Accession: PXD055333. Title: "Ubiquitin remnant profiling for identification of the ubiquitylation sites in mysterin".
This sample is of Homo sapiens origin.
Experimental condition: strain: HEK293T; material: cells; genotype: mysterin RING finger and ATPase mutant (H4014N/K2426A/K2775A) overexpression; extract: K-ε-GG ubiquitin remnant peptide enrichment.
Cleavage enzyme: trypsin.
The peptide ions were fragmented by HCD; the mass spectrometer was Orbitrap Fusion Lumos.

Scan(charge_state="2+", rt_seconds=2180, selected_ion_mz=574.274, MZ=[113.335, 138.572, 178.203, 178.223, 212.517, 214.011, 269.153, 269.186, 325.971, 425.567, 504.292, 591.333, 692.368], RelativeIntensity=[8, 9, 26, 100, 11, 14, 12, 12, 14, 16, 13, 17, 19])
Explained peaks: 591.333 y4; 692.368 y5 +T
Assignment: [Gln->pyro-Glu]-QNETTAMK[GG]K
Conf.: likely, 75%
Competing matches: [Gln->pyro-Glu]-QNETTAMKK[GG] [unlikely, 15%]
Too few site-determining ions to place the modification firmly.
From protein: Calcium-binding and coiled-coil domain-containing protein 2 (CALCOCO2, Q13137); Taxon: Homo sapiens